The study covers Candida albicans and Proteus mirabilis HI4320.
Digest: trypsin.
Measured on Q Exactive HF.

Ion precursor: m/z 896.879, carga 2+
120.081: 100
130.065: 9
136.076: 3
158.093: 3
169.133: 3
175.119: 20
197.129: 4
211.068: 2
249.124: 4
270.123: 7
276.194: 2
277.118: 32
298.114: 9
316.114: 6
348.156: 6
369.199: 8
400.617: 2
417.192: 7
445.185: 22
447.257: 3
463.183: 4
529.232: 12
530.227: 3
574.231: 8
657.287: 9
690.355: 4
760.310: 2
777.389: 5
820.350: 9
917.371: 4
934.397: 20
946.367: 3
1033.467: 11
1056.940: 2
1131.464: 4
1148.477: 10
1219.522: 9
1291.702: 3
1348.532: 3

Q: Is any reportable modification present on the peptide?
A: Affirmative: cyclisation to pyroglutamate on the N-terminus and carbamidomethylation on C11.

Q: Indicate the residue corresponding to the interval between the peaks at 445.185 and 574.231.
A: The peaks are 129.046 apart, matching glutamate (E) with residue mass 129.043.

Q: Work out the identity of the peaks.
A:
175.119	y1 +R
369.199	y3 +GH
529.232	y4 +C[+57.0215]
657.287	y5 +Q
820.350	y6 +Y
934.397	y7 +N
1033.467	y8 +V
1148.477	y9 +D
1219.522	y10 +A
298.114	b2 +[-17.0265]-QW
445.185	b3 +F
574.231	b4 +E
158.093	y1-17
917.371	y7-17
1131.464	y9-17
270.123	a2
417.192	a3
249.124	internal FE-28
277.118	internal FE
316.114	internal EAD
348.156	internal FEA
463.183	internal FEAD
120.081	F immonium
136.076	Y immonium

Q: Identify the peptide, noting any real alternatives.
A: [-17.0265]-QWFEADVNYQC[+57.0215]GHR, 99%